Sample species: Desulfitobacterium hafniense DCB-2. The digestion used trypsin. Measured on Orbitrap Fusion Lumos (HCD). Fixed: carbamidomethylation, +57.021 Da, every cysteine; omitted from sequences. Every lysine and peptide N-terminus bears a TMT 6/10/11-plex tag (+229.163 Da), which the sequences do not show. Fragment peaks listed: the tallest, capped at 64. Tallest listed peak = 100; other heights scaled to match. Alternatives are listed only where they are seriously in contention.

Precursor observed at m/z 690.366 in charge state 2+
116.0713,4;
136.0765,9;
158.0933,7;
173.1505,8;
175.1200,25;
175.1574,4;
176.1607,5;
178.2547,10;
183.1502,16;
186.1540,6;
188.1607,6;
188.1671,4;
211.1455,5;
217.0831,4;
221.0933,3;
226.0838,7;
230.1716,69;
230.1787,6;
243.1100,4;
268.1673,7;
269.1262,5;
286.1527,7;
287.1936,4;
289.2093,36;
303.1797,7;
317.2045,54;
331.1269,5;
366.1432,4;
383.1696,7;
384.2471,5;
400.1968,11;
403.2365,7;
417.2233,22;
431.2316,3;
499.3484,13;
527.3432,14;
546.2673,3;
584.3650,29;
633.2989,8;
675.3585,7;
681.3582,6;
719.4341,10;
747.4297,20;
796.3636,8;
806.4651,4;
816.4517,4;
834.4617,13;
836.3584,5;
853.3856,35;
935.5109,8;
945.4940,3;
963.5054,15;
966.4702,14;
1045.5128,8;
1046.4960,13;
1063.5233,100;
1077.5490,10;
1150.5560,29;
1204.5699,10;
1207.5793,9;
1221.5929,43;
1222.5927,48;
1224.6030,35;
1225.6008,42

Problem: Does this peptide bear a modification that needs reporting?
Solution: No, there is none to report.

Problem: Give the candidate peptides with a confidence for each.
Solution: SPIGYSENQR
How sure: confident

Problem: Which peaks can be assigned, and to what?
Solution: 175.1200: y1 | 303.1797: y2 | 417.2233: y3 | 546.2673: y4 | 633.2989: y5 | 796.3636: y6 | 853.3856: y7 | 966.4702: y8 | 1063.5233: y9 | 317.2045: b1 | 527.3432: b3 | 584.3650: b4 | 747.4297: b5 | 834.4617: b6 | 963.5054: b7 | 1077.5490: b8 | 158.0933: y1-NH3 | 286.1527: y2-NH3 | 400.1968: y3-NH3 | 836.3584: y7-NH3 | 1045.5128: y9-H2O | 1046.4960: y9-NH3 | 816.4517: b6-H2O | 945.4940: b7-H2O | 289.2093: a1 | 499.3484: a3 | 719.4341: a5 | 806.4651: a6 | 935.5109: a7 | 681.3582: precursor-H2O(2+) | 183.1502: int PI-CO | 211.1455: int PI | 217.0831: int SE | 221.0933: int GY | 243.1100: int NQ | 268.1673: int PIG | 331.1269: int SEN | 431.2316: int PIGY | 136.0765: Y immonium | 230.1716: cleaved tag

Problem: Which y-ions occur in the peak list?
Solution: y1, y2, y3, y4, y5, y6, y7, y8 and y9.